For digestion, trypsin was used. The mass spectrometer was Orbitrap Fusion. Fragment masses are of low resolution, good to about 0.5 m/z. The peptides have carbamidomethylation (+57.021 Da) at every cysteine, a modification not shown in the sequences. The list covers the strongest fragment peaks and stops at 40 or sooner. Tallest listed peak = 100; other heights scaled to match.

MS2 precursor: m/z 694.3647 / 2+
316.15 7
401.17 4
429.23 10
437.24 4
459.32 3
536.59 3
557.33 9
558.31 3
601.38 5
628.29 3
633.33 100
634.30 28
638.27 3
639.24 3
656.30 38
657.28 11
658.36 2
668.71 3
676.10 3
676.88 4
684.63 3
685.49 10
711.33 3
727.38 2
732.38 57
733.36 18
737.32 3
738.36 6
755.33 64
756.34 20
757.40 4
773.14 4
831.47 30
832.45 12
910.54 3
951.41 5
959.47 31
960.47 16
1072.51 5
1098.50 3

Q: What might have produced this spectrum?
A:
1. GEEIQVVPVFDR, high, 99%

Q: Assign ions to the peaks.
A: 437.24 [y3] | 633.33 [y5] | 732.38 [y6] | 831.47 [y7] | 959.47 [y8] | 1072.51 [y9] | 601.38 [y10++] | 316.15 [b3] | 429.23 [b4] | 557.33 [b5] | 656.30 [b6] | 755.33 [b7] | 951.41 [b9] | 1098.50 [b10] | 638.27 [b6-H2O] | 639.24 [b6-NH3] | 737.32 [b7-H2O] | 738.36 [b7-NH3] | 401.17 [a4] | 628.29 [a6] | 727.38 [a7] | 685.49 [parent-H2O++] | 558.31 [b5 isotope] | 634.30 [y5 isotope] | 657.28 [b6 isotope] | 733.36 [y6 isotope] | 756.34 [b7 isotope] | 832.45 [y7 isotope] | 960.47 [y8 isotope]

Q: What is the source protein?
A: Uncharacterized protein (KP509_22G046700, A0A8T2S7F2), residues 187 to 198.

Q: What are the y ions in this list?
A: y3, y5, y6, y7, y8, y9 and y10.

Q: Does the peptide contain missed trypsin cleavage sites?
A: It has none.

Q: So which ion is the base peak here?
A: For m/z 633.33, the assignment is y5: the last 5 residues (PVFDR), charge 1+.